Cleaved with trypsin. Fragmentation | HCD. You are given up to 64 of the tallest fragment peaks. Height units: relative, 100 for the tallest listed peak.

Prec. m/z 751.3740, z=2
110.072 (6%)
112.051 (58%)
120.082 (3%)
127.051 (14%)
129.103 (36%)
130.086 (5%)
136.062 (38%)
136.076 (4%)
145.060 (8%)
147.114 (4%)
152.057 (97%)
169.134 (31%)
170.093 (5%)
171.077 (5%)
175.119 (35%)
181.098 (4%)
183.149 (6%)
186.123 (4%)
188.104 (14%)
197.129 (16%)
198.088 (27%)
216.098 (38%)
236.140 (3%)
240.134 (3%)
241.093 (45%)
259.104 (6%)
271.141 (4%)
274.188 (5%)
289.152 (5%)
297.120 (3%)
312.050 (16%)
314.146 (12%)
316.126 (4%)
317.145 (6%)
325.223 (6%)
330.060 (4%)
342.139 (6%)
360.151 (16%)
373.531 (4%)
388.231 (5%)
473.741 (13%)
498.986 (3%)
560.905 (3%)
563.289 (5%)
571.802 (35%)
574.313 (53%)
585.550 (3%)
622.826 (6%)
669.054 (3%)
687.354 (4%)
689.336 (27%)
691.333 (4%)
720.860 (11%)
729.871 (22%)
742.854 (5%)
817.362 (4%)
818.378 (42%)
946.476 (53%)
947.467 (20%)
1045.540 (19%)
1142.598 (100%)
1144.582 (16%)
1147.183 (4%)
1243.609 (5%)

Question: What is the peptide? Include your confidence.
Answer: (carb)-TNTPVKEDWNVR
Chance of being right: 0.99
Not ruled out: -

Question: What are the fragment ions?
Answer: b1 (145.06), int. PV-28 (169.13), y1 (175.12), int. NT-28 (188.10), int. PV (197.13), int. NT-18 (198.09), int. NT (216.10), b2-18 (241.09), b2 (259.10), y2 (274.19), int. PVK (325.22), b3-18 (342.14), b3 (360.15), y3 (388.23), y7^2 (473.74), y9-17^2 (563.29), y9^2 (571.80), y4 (574.31), y5 (689.34), precursor-17^2 (742.85), y6 (818.38), y7 (946.48), y8 (1045.54), y9 (1142.60)

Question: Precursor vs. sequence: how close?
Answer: Since the calculated m/z is 751.3733, the error works out to +0.9 ppm.